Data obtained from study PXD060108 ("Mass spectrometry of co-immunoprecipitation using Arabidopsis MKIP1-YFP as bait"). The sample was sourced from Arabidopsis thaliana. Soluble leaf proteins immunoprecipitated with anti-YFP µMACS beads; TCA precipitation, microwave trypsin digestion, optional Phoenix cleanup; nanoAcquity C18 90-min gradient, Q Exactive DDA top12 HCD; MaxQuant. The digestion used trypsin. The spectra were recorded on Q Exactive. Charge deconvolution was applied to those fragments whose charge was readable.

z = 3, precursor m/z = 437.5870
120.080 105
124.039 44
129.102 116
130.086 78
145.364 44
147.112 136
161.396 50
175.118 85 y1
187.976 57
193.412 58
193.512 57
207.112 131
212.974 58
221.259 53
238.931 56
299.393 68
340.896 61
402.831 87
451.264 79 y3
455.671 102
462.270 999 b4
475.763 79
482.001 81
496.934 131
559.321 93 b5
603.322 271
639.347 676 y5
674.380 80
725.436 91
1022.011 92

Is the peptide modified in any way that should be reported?
Negative.

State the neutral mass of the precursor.
M = (m/z − 1.00728) × 3 = 1309.739 Da.

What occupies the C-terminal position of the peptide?
That is arginine (R).

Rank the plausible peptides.
- KGYIPLSTYLR [0.99]

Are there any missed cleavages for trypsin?
The enzyme failed to cut after K1, giving a count of 1.

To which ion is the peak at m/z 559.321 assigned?
What appears at m/z 559.321 is b5, namely the first 5 residues (KGYIP), charge 1+.

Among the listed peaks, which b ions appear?
b4 and b5.